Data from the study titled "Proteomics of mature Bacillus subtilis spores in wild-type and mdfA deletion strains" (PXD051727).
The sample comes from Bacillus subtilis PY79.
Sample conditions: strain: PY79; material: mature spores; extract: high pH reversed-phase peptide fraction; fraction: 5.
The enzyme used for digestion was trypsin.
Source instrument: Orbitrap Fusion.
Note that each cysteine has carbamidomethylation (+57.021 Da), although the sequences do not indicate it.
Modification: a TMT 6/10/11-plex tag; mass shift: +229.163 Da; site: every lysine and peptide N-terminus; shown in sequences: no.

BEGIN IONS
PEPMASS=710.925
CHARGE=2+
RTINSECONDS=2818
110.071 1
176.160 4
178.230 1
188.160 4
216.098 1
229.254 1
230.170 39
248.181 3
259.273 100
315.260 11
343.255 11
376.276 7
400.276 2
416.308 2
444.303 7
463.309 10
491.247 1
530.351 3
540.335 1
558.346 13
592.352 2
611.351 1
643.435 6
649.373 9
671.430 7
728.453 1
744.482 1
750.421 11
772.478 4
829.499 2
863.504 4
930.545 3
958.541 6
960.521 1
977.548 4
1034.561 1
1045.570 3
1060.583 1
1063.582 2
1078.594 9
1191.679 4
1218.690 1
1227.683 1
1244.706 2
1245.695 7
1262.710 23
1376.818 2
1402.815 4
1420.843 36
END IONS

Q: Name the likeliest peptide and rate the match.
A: LTNLTGESK
Match confidence: 99%
Also possible: none

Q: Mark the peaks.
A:
230.170: whole tag
315.260: a(1)
343.255: b(1)
376.276: y(1)
416.308: a(2)
444.303: b(2)
463.309: y(2)
530.351: a(3)
540.335: b(3)-18
558.346: b(3)
592.352: y(3)
643.435: a(4)
649.373: y(4)
671.430: b(4)
744.482: a(5)
750.421: y(5)
772.478: b(5)
829.499: b(6)
863.504: y(6)
930.545: a(7)
958.541: b(7)
960.521: y(7)-17
977.548: y(7)
1045.570: b(8)
1060.583: y(8)-18
1078.594: y(8)
1420.843: precursor